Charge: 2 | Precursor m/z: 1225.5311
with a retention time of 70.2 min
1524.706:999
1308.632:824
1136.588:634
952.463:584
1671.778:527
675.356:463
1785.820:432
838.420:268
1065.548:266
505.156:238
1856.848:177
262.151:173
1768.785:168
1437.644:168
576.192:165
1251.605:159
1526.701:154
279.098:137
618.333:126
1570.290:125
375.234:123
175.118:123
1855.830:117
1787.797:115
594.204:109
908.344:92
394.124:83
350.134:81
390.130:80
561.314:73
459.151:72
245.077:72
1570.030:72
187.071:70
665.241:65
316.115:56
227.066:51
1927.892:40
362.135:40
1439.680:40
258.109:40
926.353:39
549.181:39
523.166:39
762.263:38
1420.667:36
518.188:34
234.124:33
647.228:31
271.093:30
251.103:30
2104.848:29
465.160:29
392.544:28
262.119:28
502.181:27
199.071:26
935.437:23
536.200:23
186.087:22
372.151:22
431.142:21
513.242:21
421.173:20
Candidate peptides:
  EDYDAANFSEGDALNYGGWLSR: 99%
Modifications: none
Bonds covered: 18 of 21
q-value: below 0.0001
Fragment annotation:
175.118  y1
262.151  y2
375.234  y3
561.314  y4
618.333  y5
675.356  y6
838.420  y7
952.463  y8
1065.548  y9
1136.588  y10
1251.605  y11
1308.632  y12
1524.706  y14
1671.778  y15
1785.820  y16
1856.848  y17
1927.892  y18
245.077  b2
523.166  b4
594.204  b5
665.241  b6
926.353  b8
935.437  y8-NH3
1768.785  y16-NH3
227.066  b2-H2O
390.130  b3-H2O
505.156  b4-H2O
576.192  b5-H2O
647.228  b6-H2O
762.263  b7-NH3
908.344  b8-H2O
186.087  int. AN
187.071  int. DA
234.124  int. NF-CO
251.103  int. DY-CO
258.109  int. DAA
262.119  int. NF
279.098  int. DY
350.134  int. YDA
372.151  int. DAAN
394.124  int. DYD
421.173  int. YDAA
465.160  int. DYDA

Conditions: organism=Schistosoma mansoni. Adult worms perfused from mice at 45 days, fixed in RNAlater, microdissected; sonicated, RapiGest denaturation, reduction/alkylation, trypsin digestion; nano-LC-MS/MS DDA on Q Exactive HF, Orbitrap Fusion (CID/HCD) or Q Exactive (geLC). Recorded for this sample: material: esophageal fragment; time: adult, 45 days after mouse infection. Peptides were generated by digestion with trypsin.